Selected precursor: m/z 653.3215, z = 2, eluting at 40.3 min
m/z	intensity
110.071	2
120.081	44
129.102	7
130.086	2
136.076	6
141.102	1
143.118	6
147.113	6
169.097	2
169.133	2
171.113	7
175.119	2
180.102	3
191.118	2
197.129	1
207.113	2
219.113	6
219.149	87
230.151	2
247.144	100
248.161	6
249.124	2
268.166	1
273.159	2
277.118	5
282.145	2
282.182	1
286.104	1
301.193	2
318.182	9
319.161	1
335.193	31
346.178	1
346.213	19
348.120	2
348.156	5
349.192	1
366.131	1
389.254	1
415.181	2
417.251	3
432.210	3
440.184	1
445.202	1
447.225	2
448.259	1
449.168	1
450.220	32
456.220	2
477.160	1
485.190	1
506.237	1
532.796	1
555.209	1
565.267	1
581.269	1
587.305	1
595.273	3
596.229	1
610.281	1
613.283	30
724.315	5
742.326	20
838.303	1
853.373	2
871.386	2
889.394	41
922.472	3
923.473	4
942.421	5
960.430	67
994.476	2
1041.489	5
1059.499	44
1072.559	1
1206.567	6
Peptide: VFVAFEYN(+0.98)STK (confidence 0.99)
Elemental formula: C62H88N12O19
Calculated mass: 1304.6289 Da
Precursor error: -0.3 ppm
Share of listed intensity explained: 92%
Backbone bonds with an ion: 10 of 10
Precursor neutral mass: 1304.628 Da
Fragment ions: immonium F (120.081); y1-H2O (129.102); y1-NH3 (130.086); immonium Y (136.076); internal VA-CO (143.118); y1 (147.113); internal VA (171.113); internal AF-CO (191.118); internal AF (219.113); a2 (219.149); y2-H2O (230.151); b2 (247.144); y2 (248.161); internal FE-CO (249.124); internal FE (277.118); internal FVA (318.182); y3 (335.193); b3 (346.213); internal YN(+0.98)S-H2O (348.120); internal AFE (348.156); internal YN(+0.98)S (366.131); a4 (389.254); b4 (417.251); y4-H2O (432.210); internal FEY (440.184); y7²⁺ (445.202); internal VAFE (447.225); y4 (450.220); internal FEYN(+0.98) (555.209); y5-H2O (595.273); y5 (613.283); y6-H2O (724.315); y6 (742.326); y7-H2O (871.386); y7 (889.394); y8-H2O (942.421); y8 (960.430); y9-H2O (1041.489); y9 (1059.499); y10 (1206.567)

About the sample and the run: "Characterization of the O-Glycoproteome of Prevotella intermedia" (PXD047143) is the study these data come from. Sample: Prevotella intermedia ATCC 25611 = DSM 20706. The sample: strain: ATCC 25611. enzyme=trypsin. Mass spectrometer used: Orbitrap Fusion Lumos.